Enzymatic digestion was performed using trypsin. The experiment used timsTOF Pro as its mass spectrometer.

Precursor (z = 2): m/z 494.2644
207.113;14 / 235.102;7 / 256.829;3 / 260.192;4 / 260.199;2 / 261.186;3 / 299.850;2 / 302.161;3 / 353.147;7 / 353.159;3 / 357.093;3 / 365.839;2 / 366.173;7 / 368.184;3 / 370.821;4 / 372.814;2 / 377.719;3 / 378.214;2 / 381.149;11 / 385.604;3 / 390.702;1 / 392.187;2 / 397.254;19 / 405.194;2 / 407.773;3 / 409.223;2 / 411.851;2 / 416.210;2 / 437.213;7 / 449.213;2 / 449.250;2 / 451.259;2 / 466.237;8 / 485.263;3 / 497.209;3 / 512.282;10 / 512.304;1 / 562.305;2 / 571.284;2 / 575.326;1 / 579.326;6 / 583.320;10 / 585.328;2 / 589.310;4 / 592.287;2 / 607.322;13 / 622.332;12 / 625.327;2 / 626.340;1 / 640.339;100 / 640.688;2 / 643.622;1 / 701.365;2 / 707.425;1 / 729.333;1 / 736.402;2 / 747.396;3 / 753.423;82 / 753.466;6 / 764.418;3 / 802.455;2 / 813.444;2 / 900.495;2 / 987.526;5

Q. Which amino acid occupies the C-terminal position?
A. That is lysine (K).

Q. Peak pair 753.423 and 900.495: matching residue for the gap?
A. Observed 147.072, residue mass 147.068, matched to phenylalanine (F).

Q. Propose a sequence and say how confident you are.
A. SFLGADHLK (99%)

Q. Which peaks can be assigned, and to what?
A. a2 at 207.113, y2 at 260.199, int(GADH) at 381.149, y3 at 397.254, int(ADHL) at 437.213, prec-18^2 at 485.263, y4 at 512.282, y5 at 583.320, y6-18 at 622.332, y6 at 640.339, y7-17 at 736.402, y7 at 753.423, y8 at 900.495, prec at 987.526

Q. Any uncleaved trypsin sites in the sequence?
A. There are none.

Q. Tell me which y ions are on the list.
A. y2, y3, y4, y5, y6, y7 and y8.

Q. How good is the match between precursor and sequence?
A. theoretical_mz=494.2665; error=-4.3 ppm.